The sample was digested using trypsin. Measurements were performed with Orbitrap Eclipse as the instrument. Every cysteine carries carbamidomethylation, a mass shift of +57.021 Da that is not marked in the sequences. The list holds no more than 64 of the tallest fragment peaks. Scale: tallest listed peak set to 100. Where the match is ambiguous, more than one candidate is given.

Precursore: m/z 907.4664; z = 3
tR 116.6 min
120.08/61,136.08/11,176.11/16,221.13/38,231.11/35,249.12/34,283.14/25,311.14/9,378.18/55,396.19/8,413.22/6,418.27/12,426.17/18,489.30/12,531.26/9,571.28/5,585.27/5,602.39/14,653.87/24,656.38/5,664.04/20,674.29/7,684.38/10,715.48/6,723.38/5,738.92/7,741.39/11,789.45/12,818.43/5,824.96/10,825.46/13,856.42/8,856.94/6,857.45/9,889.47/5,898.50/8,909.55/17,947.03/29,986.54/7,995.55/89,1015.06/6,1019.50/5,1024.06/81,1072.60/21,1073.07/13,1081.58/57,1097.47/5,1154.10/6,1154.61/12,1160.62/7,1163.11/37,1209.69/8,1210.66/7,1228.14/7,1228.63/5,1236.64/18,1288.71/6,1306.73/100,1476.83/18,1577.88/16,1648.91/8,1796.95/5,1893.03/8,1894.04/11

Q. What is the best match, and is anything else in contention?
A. {"FTFYDGPPFATGLPHYGHILAGTIK": "confident"}

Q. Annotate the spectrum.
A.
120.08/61 Imm-F,136.08/11 Imm-Y,176.11/16 none,221.13/38 a(2),231.11/35 b(2)-18,249.12/34 b(2),283.14/25 internal FY-28,311.14/9 internal FY,378.18/55 b(3)-18,396.19/8 b(3),413.22/6 internal PPFA,418.27/12 y(4),426.17/18 internal FYD,489.30/12 y(5),531.26/9 none,571.28/5 none,585.27/5 none,602.39/14 y(6),653.87/24 y(12)(2+),656.38/5 none,664.04/20 none,674.29/7 b(5),684.38/10 none,715.48/6 y(7),723.38/5 none,738.92/7 y(14)(2+),741.39/11 none,789.45/12 y(15)(2+),818.43/5 none,824.96/10 y(16)(2+),825.46/13 y(16)(2+) isotope,856.42/8 none,856.94/6 none,857.45/9 none,889.47/5 none,898.50/8 y(17)(2+),909.55/17 y(9),947.03/29 y(18)(2+),986.54/7 y(19)-18(2+),995.55/89 y(19)(2+),1015.06/6 y(20)-18(2+),1019.50/5 none,1024.06/81 y(20)(2+),1072.60/21 none,1073.07/13 none,1081.58/57 y(21)(2+),1097.47/5 none,1154.10/6 y(22)-18(2+),1154.61/12 y(22)-18(2+) isotope,1160.62/7 none,1163.11/37 y(22)(2+),1209.69/8 none,1210.66/7 none,1228.14/7 none,1228.63/5 none,1236.64/18 y(23)(2+),1288.71/6 none,1306.73/100 y(12),1476.83/18 y(14),1577.88/16 y(15),1648.91/8 y(16),1796.95/5 none,1893.03/8 y(18),1894.04/11 y(18) isotope

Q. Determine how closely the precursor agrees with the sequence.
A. The m/z should be 907.4672 in theory, so the error is -0.9 ppm.

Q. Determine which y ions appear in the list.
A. y4, y5, y6, y7, y9, y12, y14, y15, y16, y17, y18, y19, y20, y21, y22 and y23.

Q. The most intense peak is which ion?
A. The peak at m/z 1306.73 is assigned to y(12), which represents the last 12 residues (PHYGHILAGTIK), charge 1+.